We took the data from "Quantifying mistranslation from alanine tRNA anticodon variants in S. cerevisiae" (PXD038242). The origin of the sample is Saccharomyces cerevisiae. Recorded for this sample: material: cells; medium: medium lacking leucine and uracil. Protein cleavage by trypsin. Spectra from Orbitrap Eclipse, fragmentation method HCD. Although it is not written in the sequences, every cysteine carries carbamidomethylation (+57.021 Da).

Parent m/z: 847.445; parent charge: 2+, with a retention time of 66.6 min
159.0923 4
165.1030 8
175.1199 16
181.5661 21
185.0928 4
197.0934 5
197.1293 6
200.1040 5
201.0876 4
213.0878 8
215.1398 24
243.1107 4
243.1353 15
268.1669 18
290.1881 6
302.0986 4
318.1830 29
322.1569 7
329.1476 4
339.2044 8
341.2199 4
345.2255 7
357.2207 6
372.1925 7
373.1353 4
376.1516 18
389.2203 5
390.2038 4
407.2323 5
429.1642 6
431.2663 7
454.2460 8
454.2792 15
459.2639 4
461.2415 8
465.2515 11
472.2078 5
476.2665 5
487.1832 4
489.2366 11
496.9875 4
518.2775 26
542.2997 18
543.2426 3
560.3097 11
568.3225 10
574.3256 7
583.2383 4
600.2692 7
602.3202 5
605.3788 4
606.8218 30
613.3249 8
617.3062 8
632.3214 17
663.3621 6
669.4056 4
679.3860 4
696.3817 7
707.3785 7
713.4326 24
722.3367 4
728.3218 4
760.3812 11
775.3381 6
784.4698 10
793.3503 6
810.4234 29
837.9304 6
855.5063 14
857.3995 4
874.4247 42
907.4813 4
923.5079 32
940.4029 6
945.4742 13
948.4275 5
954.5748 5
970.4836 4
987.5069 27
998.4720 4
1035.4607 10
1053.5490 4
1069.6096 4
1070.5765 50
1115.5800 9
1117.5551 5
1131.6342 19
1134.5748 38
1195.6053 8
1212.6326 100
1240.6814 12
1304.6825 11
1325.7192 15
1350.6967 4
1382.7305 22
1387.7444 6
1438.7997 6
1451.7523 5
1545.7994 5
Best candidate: EIFK[Acetyl]FINQNPVM[Oxidation]R, confident, 99%
Modified residues: acetylation on K4 and oxidation on M12; Chemical formula: C77H120N20O21S; Bonds covered: 10 of 12; Neutral mass: 1692.875 Da
Matched peaks: {"y1": 175.1199, "y2": 322.1569, "y4": 518.2775, "y5": 632.3214, "y6": 760.3812, "y7": 874.4247, "y8": 987.5069, "y9": 1134.5748, "y10": 1304.6825, "y11": 1451.7523, "b2": 243.1353, "b3": 390.2038, "b4": 560.3097, "b5": 707.3785, "y4-CH4SO": 454.2792, "y5-CH4SO": 568.3225, "y6-CH4SO": 696.3817, "y7-CH4SO": 810.4234, "y7-NH3": 857.3995, "y8-CH4SO": 923.5079, "y8-NH3": 970.4836, "y9-CH4SO": 1070.5765, "y9-NH3": 1117.5551, "y10-CH4SO": 1240.6814, "y11-CH4SO": 1387.7444, "b3-H2O": 372.1925, "b4-H2O": 542.2997, "a2": 215.1398, "a5": 679.3860, "int(IFK[Acetyl])": 431.2663, "int(FK[Acetyl]F)": 465.2515}